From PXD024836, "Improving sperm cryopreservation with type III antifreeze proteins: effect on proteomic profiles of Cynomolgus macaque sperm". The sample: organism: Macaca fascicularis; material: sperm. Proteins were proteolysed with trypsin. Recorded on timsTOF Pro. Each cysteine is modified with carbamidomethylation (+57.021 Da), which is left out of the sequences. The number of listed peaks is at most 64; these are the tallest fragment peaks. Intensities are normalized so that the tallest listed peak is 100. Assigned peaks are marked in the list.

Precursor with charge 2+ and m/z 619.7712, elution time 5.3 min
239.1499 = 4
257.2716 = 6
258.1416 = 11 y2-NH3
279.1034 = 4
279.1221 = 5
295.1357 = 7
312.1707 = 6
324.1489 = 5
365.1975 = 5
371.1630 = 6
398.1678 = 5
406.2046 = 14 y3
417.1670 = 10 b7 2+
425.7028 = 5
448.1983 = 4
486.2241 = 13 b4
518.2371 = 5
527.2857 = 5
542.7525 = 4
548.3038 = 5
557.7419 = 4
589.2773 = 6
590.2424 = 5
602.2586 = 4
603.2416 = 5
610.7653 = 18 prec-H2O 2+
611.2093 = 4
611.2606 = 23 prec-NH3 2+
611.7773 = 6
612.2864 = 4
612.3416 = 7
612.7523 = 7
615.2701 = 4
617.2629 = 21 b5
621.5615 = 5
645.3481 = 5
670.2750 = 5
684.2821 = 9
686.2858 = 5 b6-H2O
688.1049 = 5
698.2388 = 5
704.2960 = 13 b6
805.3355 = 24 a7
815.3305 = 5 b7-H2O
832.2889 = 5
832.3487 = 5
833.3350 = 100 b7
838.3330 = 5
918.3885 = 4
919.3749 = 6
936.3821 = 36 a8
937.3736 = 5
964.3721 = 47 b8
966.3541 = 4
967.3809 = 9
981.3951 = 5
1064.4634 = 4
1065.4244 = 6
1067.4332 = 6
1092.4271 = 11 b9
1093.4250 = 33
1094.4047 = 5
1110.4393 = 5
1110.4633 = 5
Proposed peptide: AREEMSEMQK
How sure: 99%
Also possible: n/a
Bonds covered: 6 of 9
Observed mass: 1237.528 Da